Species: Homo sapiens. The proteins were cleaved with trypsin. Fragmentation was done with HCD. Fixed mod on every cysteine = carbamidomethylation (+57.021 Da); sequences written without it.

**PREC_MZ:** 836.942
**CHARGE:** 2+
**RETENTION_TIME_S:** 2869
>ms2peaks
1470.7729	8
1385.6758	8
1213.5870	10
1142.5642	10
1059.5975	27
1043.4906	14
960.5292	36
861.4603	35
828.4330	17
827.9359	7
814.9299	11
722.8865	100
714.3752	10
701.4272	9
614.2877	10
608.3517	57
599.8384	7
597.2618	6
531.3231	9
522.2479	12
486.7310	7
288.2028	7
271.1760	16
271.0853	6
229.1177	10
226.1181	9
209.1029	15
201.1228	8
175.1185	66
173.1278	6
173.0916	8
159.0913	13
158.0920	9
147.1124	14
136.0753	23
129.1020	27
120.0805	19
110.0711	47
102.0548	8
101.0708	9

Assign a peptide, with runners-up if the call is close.
#1 IDNDRVVCAVATALR, probability 0.99

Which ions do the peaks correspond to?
[(158.0920, "y1-NH3"), (173.0916, "internal AT"), (175.1185, "y1"), (201.1228, "a2"), (229.1177, "b2"), (271.1760, "y2-NH3"), (288.2028, "y2"), (486.7310, "b8^2"), (522.2479, "b9^2"), (531.3231, "y5"), (597.2618, "b5-NH3"), (599.8384, "y11-NH3^2"), (608.3517, "y11^2"), (614.2877, "b5"), (701.4272, "y7"), (714.3752, "y13-NH3^2"), (722.8865, "y13^2"), (827.9359, "parent-H2O^2"), (828.4330, "parent-NH3^2"), (861.4603, "y8"), (960.5292, "y9"), (1043.4906, "b9"), (1059.5975, "y10"), (1142.5642, "b10"), (1213.5870, "b11"), (1385.6758, "b13")]

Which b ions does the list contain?
b2, b5, b8, b9, b10, b11 and b13.

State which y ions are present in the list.
y1, y2, y5, y7, y8, y9, y10, y11 and y13.

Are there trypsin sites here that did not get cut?
The sequence shows 1: after R5.

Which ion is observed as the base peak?
The ion y13^2 gives the peak at m/z 722.8865; it corresponds to the last 13 residues (NDRVVCAVATALR), charge 2+.